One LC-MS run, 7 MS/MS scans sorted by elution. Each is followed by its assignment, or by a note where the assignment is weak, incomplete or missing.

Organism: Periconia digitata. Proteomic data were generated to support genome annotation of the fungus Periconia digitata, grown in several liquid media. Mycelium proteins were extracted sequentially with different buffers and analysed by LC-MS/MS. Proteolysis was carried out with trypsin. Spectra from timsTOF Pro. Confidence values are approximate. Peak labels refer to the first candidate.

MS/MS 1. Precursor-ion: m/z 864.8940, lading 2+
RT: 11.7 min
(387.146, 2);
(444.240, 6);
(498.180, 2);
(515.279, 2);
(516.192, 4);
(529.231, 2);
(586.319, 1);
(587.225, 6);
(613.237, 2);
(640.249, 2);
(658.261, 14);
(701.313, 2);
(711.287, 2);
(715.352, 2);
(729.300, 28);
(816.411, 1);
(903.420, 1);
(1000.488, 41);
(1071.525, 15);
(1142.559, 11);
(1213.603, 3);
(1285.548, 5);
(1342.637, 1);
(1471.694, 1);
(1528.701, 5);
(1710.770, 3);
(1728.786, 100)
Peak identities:
- 387.146: b4
- 444.240: y4
- 498.180: b5-H2O
- 515.279: y5
- 516.192: b5
- 586.319: y6
- 587.225: b6
- 640.249: b7-H2O
- 658.261: b7
- 711.287: b8-H2O
- 715.352: y7
- 729.300: b8
- 816.411: y8
- 903.420: y9
- 1000.488: y10
- 1071.525: y11
- 1142.559: y12
- 1213.603: y13
- 1285.548: b14
- 1342.637: y14
- 1471.694: y15
- 1528.701: y16
- 1728.786: prec
Putative peptide: AEGEEAAAPSTEAAPAEK 99%
Elemental formula: C71H113N19O31
Theoretical neutral mass: 1727.7850 Da
Organism: Periconia digitata

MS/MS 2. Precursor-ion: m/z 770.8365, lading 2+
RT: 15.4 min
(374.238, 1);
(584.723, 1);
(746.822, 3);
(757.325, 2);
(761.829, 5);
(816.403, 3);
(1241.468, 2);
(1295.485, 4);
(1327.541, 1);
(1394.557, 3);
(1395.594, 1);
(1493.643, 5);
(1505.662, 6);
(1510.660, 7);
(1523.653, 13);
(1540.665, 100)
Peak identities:
- 374.238: y3
- 761.829: prec-H2O^2+
- 816.403: y7
- 1241.468: y11
- 1295.485: b12
- 1394.557: b13
- 1540.665: prec
Putative peptide: IVSGVSEPSEEQVK and an iron(III) ion in place of three protons (+52.911 Da), position not fixed by the fragments 40%

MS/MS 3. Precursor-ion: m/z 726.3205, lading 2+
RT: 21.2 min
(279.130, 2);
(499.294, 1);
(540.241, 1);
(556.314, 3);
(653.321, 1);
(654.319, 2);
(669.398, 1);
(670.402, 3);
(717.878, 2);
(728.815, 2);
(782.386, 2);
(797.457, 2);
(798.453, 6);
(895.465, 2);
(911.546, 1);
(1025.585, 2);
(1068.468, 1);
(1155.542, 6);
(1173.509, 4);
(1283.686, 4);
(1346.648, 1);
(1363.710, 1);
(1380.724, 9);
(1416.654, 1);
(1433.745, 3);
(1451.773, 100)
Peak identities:
- 279.130: y2
- 1068.468: b10-H2O
- 1173.509: b11
Putative peptide: ALHAEEFSNSSPY 50%

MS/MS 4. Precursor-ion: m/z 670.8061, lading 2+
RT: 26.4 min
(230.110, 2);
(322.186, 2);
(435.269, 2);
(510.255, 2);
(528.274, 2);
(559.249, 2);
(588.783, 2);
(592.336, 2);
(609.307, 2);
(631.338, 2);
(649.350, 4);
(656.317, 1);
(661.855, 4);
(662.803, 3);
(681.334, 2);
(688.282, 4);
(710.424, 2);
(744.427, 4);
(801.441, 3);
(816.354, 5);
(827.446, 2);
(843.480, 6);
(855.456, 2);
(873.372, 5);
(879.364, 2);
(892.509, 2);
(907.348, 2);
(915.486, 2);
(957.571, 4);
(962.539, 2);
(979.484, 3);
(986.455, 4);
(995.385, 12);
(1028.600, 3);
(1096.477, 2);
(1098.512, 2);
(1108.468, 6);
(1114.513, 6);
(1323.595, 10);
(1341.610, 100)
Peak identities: nothing assigned
Putative peptide: none found

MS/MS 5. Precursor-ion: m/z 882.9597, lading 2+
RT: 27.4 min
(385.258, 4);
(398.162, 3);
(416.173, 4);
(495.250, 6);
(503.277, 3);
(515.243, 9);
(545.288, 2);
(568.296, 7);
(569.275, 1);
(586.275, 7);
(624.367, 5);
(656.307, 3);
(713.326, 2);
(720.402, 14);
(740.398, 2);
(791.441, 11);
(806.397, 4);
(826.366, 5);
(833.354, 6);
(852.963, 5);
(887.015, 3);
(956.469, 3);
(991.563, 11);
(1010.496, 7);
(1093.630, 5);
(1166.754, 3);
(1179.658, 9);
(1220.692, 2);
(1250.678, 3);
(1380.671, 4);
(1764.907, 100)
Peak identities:
- 385.258: y3
- 398.162: b4-H2O
- 416.173: b4
- 515.243: b5
- 586.275: b6
- 720.402: y6
- 791.441: y7
- 956.469: b10-H2O
- 991.563: y9
- 1179.658: y11
- 1250.678: y12
- 1380.671: b14
- 1764.907: prec
Putative peptide: [Carbamyl]-AATEVASTSLAPTHPIR 35%

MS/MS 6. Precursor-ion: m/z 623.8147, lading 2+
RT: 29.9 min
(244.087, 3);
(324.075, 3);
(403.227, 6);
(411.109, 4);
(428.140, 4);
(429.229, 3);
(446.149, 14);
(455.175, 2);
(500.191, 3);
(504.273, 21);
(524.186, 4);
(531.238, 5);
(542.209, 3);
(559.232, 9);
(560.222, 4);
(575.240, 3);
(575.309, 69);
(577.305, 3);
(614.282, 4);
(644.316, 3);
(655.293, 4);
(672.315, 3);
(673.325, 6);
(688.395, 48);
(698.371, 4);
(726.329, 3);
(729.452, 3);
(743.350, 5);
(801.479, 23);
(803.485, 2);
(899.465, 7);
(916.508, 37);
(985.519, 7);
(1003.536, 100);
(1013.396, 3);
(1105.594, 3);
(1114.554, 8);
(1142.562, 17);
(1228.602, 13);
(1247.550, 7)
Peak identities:
- 403.227: y3
- 428.140: b4-H2O
- 429.229: int(SDLL)
- 446.149: b4
- 504.273: y4
- 531.238: a5
- 542.209: b5-NH3
- 559.232: b5
- 575.309: y5
- 644.316: a6
- 655.293: b6-NH3
- 672.315: b6
- 688.395: y6
- 726.329: b7-NH3
- 743.350: b7
- 801.479: y7
- 916.508: y8
- 985.519: y9-H2O
- 1003.536: y9
Putative peptide: NESDLLATIDR 99%
Elemental formula: C51H87N15O21
Theoretical neutral mass: 1245.6201 Da
Organism: Periconia digitata

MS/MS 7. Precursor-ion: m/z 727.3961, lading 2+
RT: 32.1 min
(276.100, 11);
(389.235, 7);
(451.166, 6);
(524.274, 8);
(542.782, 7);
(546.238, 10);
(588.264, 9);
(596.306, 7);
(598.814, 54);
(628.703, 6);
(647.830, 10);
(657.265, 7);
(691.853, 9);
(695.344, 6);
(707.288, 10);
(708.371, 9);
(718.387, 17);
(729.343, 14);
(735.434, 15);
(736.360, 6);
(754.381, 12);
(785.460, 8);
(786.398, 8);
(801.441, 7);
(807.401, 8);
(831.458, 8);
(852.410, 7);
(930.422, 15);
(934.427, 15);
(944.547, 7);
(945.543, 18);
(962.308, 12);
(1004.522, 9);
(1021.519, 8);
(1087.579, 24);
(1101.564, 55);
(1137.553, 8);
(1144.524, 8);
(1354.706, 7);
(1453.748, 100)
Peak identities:
- 524.274: y4
- 718.387: prec-H2O^2+
- 786.398: y6
- 831.458: b8
- 1087.579: y9
- 1354.706: y12
Putative peptide: VPAVSITYVVYDK 75%